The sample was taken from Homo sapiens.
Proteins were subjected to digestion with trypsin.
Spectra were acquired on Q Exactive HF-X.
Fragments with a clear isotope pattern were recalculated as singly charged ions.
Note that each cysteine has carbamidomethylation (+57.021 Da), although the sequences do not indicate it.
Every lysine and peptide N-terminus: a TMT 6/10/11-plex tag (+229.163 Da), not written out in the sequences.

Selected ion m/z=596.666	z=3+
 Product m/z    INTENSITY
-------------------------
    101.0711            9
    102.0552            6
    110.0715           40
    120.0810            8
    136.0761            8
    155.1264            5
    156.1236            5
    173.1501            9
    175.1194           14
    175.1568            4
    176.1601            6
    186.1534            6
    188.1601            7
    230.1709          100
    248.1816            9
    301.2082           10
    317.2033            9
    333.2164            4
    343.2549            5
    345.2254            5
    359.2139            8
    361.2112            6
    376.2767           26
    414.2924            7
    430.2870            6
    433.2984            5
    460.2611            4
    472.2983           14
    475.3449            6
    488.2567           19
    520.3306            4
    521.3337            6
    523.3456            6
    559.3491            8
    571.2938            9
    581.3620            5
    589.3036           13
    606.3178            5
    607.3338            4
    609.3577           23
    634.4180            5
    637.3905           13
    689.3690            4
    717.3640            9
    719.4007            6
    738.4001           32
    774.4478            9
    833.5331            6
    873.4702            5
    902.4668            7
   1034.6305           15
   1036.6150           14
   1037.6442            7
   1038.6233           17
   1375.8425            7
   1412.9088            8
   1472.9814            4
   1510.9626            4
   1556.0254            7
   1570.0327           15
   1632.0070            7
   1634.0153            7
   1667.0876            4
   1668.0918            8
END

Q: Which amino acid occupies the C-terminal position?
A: Lysine (K).

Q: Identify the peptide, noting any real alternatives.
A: LEHEYIHNFK
Confidence in the match: 99%
Not ruled out: none found

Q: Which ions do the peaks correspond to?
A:
- tag ion, 230.1709
- immonium H, 110.0715
- b4, 738.4001
- y1, 376.2767
- b3, 609.3577
- b2, 472.2983
- y3, 637.3905
- y4, 774.4478
- immonium Y, 136.0761
- immonium F, 120.0810
- immonium E, 102.0552
- y2, 523.3456
- a3, 581.3620
- b1, 343.2549

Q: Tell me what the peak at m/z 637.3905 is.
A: That peak, m/z 637.3905, is y3: the last 3 residues (NFK), charge 1+.

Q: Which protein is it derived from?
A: Microtubule-associated protein RP/EB family member 2 (MAPRE2, Q15555), residues 110 to 119; the same sequence is also encoded elsewhere (other genes: 1).

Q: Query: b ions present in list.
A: b1, b2, b3 and b4.

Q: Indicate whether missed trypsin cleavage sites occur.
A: Missed cleavages: none.